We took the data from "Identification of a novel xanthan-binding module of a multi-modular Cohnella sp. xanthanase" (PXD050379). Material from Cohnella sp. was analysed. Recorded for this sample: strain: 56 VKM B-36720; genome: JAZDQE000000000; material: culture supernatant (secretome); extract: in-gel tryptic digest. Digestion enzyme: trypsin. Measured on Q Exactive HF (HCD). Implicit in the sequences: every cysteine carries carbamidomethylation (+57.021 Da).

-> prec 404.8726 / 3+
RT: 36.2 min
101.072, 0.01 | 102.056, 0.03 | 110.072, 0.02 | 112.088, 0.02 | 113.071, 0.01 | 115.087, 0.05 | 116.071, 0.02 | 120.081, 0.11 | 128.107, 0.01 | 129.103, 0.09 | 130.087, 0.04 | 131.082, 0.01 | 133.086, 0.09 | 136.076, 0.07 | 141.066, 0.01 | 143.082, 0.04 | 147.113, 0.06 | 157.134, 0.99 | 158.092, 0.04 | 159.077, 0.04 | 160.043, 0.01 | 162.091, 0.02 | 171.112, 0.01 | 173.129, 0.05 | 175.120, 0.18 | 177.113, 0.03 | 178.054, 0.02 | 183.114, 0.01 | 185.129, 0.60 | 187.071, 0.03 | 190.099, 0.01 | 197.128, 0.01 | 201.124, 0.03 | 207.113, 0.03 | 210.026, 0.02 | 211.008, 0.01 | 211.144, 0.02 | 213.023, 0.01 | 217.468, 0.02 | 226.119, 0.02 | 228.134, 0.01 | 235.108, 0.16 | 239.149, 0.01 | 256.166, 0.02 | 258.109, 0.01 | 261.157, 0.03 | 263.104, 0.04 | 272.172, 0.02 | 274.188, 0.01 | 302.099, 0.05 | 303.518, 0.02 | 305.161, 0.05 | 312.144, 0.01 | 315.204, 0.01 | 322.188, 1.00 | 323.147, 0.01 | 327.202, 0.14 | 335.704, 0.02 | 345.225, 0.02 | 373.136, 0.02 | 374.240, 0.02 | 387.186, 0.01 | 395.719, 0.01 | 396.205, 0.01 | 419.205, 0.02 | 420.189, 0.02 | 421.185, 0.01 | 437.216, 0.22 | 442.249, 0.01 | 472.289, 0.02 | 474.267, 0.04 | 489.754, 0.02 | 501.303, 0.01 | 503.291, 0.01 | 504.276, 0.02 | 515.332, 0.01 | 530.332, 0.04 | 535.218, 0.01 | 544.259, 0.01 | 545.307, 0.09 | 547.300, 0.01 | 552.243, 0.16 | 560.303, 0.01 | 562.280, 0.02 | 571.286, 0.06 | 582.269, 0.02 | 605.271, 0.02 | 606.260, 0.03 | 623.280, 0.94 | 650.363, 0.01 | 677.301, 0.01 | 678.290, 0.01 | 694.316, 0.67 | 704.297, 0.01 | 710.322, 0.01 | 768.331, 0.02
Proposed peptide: AYRFDGELNK
Confidence: 90%
Could also be: none in contention
Calculated monoisotopic mass: 1211.5935 Da
Precursor mass error: +2.0 ppm
Explained intensity: 11%
Bond coverage: 7 of 9
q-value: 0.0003
Marked peaks: 147.113 (y1); 261.157 (y2); 131.082 (y2^2); 374.240 (y3); 560.303 (y5); 489.754 (y8^2); 571.286 (y9^2); 235.108 (b2); 710.322 (b6); 420.189 (b7^2); 129.103 (y1-18); 130.087 (y1-17); 562.280 (y9-18^2); 207.113 (a2); 102.056 (imm E); 112.088 (imm R-17); 120.081 (imm F); 136.076 (imm Y)